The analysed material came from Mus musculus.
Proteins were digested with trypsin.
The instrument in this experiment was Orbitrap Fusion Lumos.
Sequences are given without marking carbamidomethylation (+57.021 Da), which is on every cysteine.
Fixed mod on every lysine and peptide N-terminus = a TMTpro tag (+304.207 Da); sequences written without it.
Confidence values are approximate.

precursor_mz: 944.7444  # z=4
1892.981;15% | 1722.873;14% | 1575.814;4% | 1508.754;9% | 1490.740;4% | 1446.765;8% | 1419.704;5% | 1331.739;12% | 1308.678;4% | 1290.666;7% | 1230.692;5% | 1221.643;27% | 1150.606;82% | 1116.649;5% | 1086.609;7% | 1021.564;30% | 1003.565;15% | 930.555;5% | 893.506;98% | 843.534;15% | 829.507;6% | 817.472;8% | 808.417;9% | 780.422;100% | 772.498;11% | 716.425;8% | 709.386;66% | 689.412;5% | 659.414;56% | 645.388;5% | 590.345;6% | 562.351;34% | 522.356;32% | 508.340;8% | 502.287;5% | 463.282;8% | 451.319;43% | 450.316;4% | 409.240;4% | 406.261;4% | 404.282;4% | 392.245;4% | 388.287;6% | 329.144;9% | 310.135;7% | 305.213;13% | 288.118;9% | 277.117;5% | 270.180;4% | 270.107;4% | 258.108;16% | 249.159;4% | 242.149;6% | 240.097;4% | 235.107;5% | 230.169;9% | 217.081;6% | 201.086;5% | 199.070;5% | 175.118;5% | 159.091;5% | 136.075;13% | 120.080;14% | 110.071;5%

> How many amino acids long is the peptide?
29 residues in total.

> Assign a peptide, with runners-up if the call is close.
SAVM[Oxidation]ALQEASEAYLVGLFEDTNLCAIHAK
How sure: firm, 99%

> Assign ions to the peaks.
451.319 y1+, 522.356 y2+, 659.414 y3+, 772.498 y4+, 843.534 y5+, 1003.565 y6+, 502.287 y6++, 1116.649 y7+, 1230.692 y8+, 1331.739 y9+, 1446.765 y10+, 1575.814 y11+, 1722.873 y12+, 1892.981 y14+, 392.245 b1+, 463.282 b2+, 562.351 b3+, 709.386 b4+, 780.422 b5+, 893.506 b6+, 1021.564 b7+, 1150.606 b8+, 1221.643 b9+, 1308.678 b10+, 1508.754 b12+, 645.388 b4-CH4SO+, 716.425 b5-CH4SO+, 829.507 b6-CH4SO+, 1086.609 b8-CH4SO+, 1290.666 b10-H2O+, 1419.704 b11-H2O+, 1490.740 b12-H2O+, 199.070 int SE-H2O, 201.086 int EA, 217.081 int SE, 235.107 int AY, 240.097 int QE-H2O, 242.149 int LQ, 258.108 int QE, 270.107 int EAS-H2O, 270.180 int LVG, 277.117 int FE, 288.118 int EAS, 329.144 int QEA, 110.071 immonium H, 120.080 immonium F, 136.075 immonium Y, 305.213 whole tag

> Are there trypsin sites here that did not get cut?
Missed sites: 0.

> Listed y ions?
y1, y2, y3, y4, y5, y6, y7, y8, y9, y10, y11, y12 and y14.